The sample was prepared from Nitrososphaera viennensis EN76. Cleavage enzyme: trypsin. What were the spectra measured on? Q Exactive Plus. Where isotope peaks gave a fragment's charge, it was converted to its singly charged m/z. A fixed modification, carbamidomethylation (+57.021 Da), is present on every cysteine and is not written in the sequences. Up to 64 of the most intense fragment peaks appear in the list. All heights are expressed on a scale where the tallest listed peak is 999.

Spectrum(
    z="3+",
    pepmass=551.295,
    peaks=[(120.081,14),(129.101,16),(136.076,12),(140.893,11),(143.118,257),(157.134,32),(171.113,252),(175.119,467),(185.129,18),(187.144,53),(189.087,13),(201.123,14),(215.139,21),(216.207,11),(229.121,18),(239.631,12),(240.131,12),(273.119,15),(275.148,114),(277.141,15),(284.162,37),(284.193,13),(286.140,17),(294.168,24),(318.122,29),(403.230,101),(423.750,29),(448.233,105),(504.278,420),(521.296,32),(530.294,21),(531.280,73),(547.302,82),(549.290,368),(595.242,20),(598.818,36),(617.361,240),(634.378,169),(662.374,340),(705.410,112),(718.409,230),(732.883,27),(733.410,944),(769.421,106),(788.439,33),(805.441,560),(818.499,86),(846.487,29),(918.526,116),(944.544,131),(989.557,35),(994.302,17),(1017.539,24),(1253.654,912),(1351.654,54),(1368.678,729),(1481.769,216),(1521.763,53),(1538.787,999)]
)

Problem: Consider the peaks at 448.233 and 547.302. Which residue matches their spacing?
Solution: gap=99.069; residue=valine (V); residue mass=99.068

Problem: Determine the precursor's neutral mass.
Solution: 1650.863 Da, which is the difference m/z − 1.00728 multiplied by 3.

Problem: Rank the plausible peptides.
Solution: LGLDGHDRGALVLCR
Probability correct: 99%
Not ruled out: nothing close

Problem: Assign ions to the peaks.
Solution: a2 = 143.118; internal-AL-28 = 157.134; b2 = 171.113; y1 = 175.119; internal-AL = 185.129; b3 = 284.193; internal-GLD = 286.140; y2-17 = 318.122; y3 = 448.233; y9^2 = 530.294; y4 = 547.302; y10^2 = 598.818; y7 = 788.439; y8 = 944.544; y11 = 1253.654; y12-17 = 1351.654; y12 = 1368.678; y13 = 1481.769; y14-17 = 1521.763; y14 = 1538.787

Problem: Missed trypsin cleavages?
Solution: Missed after R8; count 1.

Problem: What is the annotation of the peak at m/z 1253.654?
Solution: The ion observed at m/z 1253.654 is y11. It represents the last 11 residues (GHDRGALVLCR), charge 1+.

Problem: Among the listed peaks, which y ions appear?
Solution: y1, y3, y4, y7, y8, y9, y10, y11, y12, y13 and y14.

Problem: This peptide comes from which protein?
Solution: Methylmalonyl-CoA mutase, small subunit, C-terminus (NVIE_028640, A0A060HKU6), residues 27 to 41.